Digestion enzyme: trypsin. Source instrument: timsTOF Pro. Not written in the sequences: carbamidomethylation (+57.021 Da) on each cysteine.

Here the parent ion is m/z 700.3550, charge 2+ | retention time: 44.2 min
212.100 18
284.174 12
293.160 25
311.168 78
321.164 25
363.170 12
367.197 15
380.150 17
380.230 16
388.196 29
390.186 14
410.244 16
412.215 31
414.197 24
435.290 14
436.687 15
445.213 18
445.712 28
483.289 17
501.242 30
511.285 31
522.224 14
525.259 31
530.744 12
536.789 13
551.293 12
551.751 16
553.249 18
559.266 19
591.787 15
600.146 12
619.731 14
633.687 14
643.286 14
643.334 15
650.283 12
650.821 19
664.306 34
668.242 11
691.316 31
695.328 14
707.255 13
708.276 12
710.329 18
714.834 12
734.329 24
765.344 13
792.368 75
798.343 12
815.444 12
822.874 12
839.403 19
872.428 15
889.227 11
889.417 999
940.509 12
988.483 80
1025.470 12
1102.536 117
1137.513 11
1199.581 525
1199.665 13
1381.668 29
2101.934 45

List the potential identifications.
VTPNVPQYYYR
Confidence: high

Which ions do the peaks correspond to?
311.168 [internal PNV]; 412.215 [b4+]; 445.213 [y6++]; 483.289 [a5+]; 501.242 [y3+]; 511.285 [b5+]; 591.787 [y9-NH3++]; 650.821 [y10++]; 664.306 [y4+]; 792.368 [y5+]; 889.417 [y6+]; 988.483 [y7+]; 1102.536 [y8+]; 1199.581 [y9+]

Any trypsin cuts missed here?
There are none.

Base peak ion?
m/z: 889.417 | Ion: y6+ | Description: the last 6 residues (PQYYYR), charge 1+

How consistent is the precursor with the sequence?
The calculated m/z comes out at 700.3539, for an error of +1.6 ppm.